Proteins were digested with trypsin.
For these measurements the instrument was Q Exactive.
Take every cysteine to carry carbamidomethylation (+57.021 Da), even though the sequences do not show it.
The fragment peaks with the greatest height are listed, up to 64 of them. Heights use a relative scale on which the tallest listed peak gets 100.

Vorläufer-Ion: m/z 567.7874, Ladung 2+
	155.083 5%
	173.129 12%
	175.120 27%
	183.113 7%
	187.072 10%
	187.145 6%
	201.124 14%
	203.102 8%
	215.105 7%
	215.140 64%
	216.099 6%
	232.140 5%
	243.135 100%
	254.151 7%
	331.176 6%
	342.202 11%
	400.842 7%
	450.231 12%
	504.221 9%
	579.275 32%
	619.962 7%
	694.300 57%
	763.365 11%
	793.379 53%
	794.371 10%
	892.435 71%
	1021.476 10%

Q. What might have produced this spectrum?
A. IEVVDESTSR, probability 99%

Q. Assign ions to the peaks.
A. 243.135 (b2); 892.435 (y8); 215.140 (a2); 694.300 (y6); 793.379 (y7); 579.275 (y5); 175.120 (y1); 450.231 (y4); 342.202 (b3); 1021.476 (y9); 215.105 (VD internal)

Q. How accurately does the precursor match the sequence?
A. Since the calculated m/z is 567.7855, the error works out to +3.4 ppm.

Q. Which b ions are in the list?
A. b2 and b3.

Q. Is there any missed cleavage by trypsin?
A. None.

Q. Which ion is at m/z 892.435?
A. At m/z 892.435 the ion is y8, which denotes the last 8 residues (VVDESTSR), charge 1+.